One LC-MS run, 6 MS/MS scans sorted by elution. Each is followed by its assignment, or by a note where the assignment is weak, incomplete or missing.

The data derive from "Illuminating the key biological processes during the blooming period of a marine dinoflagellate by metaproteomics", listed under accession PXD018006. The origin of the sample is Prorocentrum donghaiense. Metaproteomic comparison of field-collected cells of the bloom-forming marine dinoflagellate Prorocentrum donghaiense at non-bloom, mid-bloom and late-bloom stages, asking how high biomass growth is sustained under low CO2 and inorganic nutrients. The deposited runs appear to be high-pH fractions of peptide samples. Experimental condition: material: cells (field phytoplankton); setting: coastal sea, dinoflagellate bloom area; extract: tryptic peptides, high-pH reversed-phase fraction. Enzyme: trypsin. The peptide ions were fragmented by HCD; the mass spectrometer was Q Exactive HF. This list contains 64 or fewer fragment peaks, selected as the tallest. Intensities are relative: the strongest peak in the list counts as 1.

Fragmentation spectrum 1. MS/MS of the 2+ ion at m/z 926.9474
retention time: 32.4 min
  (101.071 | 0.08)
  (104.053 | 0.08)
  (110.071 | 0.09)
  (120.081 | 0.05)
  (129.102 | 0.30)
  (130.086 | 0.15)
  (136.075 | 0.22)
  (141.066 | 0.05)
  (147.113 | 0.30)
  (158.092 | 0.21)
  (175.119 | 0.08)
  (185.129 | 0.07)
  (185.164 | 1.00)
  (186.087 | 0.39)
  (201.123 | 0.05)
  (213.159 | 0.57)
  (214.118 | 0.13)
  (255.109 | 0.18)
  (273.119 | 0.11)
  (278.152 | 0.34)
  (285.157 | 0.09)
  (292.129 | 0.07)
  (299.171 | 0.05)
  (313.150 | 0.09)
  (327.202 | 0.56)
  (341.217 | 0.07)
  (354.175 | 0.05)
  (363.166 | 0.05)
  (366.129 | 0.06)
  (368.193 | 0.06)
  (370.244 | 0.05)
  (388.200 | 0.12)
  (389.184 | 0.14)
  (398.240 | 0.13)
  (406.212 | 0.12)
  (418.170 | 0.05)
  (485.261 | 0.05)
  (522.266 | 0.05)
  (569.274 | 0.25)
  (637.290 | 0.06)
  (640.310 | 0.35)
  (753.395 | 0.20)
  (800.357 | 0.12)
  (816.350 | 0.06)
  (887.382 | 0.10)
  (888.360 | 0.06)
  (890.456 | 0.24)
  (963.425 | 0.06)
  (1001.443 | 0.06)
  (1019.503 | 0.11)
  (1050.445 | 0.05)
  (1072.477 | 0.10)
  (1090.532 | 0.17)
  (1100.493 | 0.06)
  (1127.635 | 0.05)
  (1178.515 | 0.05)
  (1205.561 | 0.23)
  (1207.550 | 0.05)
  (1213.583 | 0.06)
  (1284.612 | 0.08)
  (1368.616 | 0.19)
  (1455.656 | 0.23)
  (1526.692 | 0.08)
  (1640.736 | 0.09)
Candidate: LVNASYDAEHLAYQMK (confidence 75%); alternatively something unlisted (confidence 25%)
Precursor neutral mass: 1851.880 Da
Peak annotations:
ion	m/z
a2+	185.164
b2+	213.159
b3+	327.202
int NA	186.087
y5+	640.310
y2+	278.152
y1-H2O+	129.102
y1+	147.113
y4+	569.274
y7+	890.456
y10+	1205.561
y12+	1455.656
imm Y	136.075
int NA-CO	158.092
y6+	753.395
y11+	1368.616
int NAS-H2O	255.109
y9+	1090.532
y1-NH3+	130.086
y3-NH3+	389.184
int VN	214.118
b4+	398.240
y3+	406.212
y3-H2O+	388.200
y8+	1019.503
int NAS	273.119
y14+	1640.736
imm H	110.071
int VNA	285.157
imm M	104.053
imm Q	101.071
b12+	1284.612
y13+	1526.692
int YQ	292.129
int LA	185.129
b10+	1100.493
b11+	1213.583
int SYD	366.129
a4+	370.244
int AYQ	363.166

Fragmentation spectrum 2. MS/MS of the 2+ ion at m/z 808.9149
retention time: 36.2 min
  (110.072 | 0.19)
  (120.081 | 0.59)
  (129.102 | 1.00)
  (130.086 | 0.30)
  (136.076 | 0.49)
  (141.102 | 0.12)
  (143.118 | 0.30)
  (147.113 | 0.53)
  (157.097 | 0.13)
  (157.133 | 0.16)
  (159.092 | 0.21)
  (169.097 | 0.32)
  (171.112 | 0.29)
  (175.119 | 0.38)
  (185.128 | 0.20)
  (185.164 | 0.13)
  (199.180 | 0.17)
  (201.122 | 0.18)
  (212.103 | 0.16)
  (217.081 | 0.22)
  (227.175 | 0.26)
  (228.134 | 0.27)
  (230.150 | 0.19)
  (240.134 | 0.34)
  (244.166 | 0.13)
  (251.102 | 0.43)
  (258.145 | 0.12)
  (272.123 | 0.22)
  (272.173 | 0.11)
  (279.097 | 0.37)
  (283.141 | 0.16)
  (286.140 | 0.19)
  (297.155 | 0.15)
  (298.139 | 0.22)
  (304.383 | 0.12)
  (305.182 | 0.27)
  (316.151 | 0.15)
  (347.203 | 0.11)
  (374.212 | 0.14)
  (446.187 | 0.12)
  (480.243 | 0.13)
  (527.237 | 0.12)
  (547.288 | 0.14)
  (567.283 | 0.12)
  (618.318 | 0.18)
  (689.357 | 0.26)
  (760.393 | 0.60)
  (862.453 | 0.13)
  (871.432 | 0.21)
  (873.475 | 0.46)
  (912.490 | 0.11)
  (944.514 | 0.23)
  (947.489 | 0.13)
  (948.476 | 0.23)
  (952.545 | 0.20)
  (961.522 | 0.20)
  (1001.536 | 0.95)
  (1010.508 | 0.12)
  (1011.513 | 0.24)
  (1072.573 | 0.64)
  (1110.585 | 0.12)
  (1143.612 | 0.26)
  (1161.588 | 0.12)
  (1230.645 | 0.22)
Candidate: unknown
Precursor neutral mass: 1615.815 Da

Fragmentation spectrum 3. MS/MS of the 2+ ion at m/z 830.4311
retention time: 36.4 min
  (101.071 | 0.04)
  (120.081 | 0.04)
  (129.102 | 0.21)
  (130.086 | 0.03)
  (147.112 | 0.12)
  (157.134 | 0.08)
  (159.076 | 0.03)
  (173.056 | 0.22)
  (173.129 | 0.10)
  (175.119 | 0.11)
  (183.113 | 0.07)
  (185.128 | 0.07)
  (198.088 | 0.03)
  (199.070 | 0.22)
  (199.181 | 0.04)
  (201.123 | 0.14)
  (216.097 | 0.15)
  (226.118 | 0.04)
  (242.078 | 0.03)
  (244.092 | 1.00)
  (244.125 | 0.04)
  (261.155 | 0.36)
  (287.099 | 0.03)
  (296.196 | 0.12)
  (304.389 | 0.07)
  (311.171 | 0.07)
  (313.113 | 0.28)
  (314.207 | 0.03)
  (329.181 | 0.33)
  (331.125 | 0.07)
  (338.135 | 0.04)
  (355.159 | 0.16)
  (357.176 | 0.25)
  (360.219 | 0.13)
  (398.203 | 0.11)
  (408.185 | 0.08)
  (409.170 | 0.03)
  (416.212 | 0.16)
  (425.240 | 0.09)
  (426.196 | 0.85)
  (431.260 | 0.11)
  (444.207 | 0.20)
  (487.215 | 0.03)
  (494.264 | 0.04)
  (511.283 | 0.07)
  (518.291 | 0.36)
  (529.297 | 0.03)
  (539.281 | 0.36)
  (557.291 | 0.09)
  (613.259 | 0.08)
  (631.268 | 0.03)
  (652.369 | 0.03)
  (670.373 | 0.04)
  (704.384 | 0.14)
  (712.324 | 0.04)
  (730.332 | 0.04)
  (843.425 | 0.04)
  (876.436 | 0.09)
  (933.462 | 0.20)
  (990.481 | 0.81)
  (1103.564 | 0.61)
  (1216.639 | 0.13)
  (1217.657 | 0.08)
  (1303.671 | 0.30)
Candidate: N[Deamidated]GAISIIGGGDSVSAVNK (confidence 99%)
Precursor neutral mass: 1658.848 Da
Peak annotations:
ion	m/z
b3+	244.092
b5-H2O+	426.196
y11+	990.481
y12+	1103.564
b6-H2O+	539.281
y2+	261.155
y5+	518.291
a4+	329.181
y14+	1303.671
b4+	357.176
b2+	173.056
y1-H2O+	129.102
b5+	444.207
y10+	933.462
a5+	416.212
a3+	216.097
int IS	201.123
y7+	704.384
y3+	360.219
y13+	1216.639
int ISI-H2O	296.196
y1+	147.112
y4+	431.260
int IS-CO	173.129
y9+	876.436
b6+	557.291
int AI-CO	157.134
int IS-H2O	183.113
int AI	185.128
b7+	670.373
y2-NH3+	244.125
a6+	529.297
b7-H2O+	652.369
int ISI	314.207
y1-NH3+	130.086
int GGGD	287.099
int SA	159.076

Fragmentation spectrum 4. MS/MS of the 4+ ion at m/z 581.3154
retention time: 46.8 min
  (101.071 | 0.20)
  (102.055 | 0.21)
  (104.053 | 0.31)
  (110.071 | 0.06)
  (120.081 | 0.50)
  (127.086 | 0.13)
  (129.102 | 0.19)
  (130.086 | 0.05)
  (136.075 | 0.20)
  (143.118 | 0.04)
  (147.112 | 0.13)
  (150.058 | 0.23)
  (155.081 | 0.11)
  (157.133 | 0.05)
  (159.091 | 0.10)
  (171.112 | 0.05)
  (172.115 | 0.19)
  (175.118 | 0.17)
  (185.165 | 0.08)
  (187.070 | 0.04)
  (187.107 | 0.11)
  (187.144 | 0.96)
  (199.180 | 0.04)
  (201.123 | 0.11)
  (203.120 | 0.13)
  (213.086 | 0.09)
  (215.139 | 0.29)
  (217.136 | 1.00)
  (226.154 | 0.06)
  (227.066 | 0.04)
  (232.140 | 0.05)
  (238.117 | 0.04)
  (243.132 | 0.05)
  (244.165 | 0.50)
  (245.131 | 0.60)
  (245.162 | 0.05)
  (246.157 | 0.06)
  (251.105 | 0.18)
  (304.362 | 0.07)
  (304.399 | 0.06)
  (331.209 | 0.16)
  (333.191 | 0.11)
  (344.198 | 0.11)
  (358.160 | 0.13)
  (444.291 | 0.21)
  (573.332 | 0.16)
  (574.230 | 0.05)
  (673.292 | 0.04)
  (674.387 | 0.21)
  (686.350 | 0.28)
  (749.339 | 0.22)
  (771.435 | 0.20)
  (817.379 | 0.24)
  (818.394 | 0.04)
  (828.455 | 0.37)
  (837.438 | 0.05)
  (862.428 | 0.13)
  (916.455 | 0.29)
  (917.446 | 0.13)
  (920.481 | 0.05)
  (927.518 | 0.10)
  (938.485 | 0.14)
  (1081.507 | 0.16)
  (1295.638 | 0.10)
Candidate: TLTAVHDSILEDVVGPTEIVGR with an M+1 precursor (confidence 99%)
Precursor neutral mass: 2321.232 Da (M+1 peak)
Peak annotations:
ion	m/z
a2+	187.144
y8+	828.455
b2+	215.139
imm E	102.055
y4+	444.291
y6+	674.387
y7+	771.435
y1+	175.118
y5+	573.332
y3+	331.209
b9+	938.485
int LED	358.160
y9+	927.518
b12+	1295.638
imm H	110.071
y2+	232.140
b9-H2O+	920.481

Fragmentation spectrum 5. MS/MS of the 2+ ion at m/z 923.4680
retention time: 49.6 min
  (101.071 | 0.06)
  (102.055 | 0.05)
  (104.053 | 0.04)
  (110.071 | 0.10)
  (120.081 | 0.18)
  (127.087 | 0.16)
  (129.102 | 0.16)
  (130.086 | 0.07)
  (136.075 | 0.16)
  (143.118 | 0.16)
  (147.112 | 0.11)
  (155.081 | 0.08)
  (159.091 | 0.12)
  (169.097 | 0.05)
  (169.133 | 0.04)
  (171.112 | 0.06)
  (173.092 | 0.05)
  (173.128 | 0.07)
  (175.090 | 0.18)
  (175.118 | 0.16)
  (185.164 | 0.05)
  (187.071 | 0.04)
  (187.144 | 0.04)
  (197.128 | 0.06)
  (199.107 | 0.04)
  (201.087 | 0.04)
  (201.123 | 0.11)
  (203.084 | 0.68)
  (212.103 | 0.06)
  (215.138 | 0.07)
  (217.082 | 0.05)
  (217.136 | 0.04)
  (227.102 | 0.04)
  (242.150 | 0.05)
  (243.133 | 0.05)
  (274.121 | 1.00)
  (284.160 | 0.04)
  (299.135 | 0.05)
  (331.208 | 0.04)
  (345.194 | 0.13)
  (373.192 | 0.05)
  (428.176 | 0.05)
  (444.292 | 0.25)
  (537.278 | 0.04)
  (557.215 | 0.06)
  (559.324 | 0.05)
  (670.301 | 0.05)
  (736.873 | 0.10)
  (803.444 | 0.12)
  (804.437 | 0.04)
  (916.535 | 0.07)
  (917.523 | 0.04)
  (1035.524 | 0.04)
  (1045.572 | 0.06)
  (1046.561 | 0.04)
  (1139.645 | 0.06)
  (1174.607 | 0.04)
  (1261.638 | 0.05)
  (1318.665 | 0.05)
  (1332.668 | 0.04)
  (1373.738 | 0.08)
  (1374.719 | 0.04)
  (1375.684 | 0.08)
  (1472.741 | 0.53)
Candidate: AMAVPGGSEEIMLDLGVR with an M+1 precursor (confidence 99%)
Precursor neutral mass: 1844.921 Da (M+1 peak)
Peak annotations:
ion	m/z
b3+	274.121
b2+	203.084
y14+	1472.741
y4+	444.292
a2+	175.090
y1+	175.118
int AV-CO	143.118
int PG-CO	127.087
a4+	345.194
y7+	803.444
y14++	736.873
int PG	155.081
y13+	1375.684
y8+	916.535
int EI-CO	215.138
y9+	1045.572
int PGGSEE	557.215
int AV	171.112
int VP	197.128
int PGG	212.103
y5+	559.324
int EI	243.133
y11+	1261.638
int PGGSE	428.176
y12+	1318.665
int PGGS	299.135
b4+	373.192
int SE	217.082
imm E	102.055
imm M	104.053
y10+	1174.607
int VP-CO	169.133
y3+	331.208

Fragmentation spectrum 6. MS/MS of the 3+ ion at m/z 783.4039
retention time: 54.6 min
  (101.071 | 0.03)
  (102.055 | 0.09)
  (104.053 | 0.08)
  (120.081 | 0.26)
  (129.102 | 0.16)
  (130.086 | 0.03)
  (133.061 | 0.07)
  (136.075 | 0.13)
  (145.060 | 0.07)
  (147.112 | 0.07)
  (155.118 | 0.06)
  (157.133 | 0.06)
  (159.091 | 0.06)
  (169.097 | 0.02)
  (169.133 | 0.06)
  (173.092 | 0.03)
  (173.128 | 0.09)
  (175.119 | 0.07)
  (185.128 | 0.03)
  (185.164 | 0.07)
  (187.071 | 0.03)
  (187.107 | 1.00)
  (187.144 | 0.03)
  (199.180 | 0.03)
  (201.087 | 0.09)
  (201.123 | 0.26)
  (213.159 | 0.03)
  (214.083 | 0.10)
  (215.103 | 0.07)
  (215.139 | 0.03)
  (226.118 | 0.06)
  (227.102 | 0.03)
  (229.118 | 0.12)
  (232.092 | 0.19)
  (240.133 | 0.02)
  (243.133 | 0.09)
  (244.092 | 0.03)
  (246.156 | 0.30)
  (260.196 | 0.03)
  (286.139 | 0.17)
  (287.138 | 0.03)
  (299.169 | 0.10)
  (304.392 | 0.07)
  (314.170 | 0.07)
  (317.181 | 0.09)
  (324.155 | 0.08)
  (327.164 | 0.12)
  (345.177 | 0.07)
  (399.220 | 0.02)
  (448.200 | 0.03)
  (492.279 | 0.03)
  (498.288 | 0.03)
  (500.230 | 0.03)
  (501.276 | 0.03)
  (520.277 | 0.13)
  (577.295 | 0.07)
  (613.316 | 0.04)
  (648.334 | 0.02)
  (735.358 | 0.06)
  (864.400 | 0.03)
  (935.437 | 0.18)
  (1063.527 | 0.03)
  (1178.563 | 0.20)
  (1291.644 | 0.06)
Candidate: SGSIVDVLGDLLDKAESSLSDAR with an M+1 precursor (confidence 99%)
Precursor neutral mass: 2347.190 Da (M+1 peak)
Peak annotations:
ion	m/z
y2+	246.156
y11+	1178.563
b3+	232.092
y9+	935.437
int LGD	286.139
b4-H2O+	327.164
b3-H2O+	214.083
imm E	102.055
a4+	317.181
b2+	145.060
y1+	175.119
int VDV	314.170
b4+	345.177
y7+	735.358
y12+	1291.644
y10+	1063.527
y8+	864.400
y6+	648.334
int LGDL	399.220